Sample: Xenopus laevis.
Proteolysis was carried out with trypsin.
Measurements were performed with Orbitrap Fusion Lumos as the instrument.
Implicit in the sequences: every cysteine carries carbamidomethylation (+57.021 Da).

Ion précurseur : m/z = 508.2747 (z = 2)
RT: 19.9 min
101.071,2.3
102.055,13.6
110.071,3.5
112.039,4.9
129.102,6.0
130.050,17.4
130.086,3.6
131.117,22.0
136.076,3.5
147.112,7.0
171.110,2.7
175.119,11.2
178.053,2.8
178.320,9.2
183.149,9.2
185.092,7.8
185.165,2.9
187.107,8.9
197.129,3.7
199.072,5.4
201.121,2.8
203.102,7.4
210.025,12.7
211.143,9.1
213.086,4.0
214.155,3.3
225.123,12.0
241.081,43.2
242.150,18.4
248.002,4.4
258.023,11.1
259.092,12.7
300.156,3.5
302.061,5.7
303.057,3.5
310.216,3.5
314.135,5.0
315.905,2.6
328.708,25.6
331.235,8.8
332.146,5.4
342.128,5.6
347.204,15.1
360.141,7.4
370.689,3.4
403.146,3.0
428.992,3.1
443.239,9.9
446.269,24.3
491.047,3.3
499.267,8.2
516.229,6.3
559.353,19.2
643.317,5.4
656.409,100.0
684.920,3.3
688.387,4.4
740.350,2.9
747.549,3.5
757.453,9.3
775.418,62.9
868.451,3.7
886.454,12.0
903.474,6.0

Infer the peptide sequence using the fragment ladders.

The precursor's neutral mass is 1014.535 Da, given m/z 508.2747 and charge 2+.

The y series is read from the C-terminus and starts from water plus a proton (19.018):
y1 175.119: +156.101 = R
y3 347.204: +172.085 = a mass that would fit A + T
y4 446.269: +99.065 = V
y5 559.353: +113.084 = L/I
y6 656.409: +97.056 = P
y7 757.453: +101.044 = T
Beyond the last y ion, up to the whole peptide (MH+): 258.09 = perhaps E + E

Reading the b ions from the N-terminus, with a proton (1.007) as the start:
b1 130.050: +129.043 = perhaps E
b2 259.092: +129.042 = E
b3 360.141: +101.049 = T

That gives [129.043 Da]ETPLV[172.085 Da]R; these steps do not settle the rest. Each L may be isoleucine.

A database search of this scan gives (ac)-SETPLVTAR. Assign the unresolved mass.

129.043 Da is (ac)-S, whose residues add up to 129.043.
172.085 Da is TA, whose residues add up to 172.085.
The whole peptide comes to 1014.535 Da, against 1014.535 measured.

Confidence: near certain, 99%
Fragment ions: y1 +R = 175.119 | y3 +TA = 347.204 | y4 +V = 446.269 | y5 +L = 559.353 | y6 +P = 656.409 | y6^2 = 328.708 | y7 +T = 757.453 | b1 +(ac)-S = 130.050 | b2 +E = 259.092 | b3 +T = 360.141 | b2-H2O = 241.081 | b3-H2O = 342.128 | a1 = 102.055 | a3 = 332.146 | parent-H2O^2 = 499.267 | int(PL-CO) = 183.149 | int(VT) = 201.121 | int(PL) = 211.143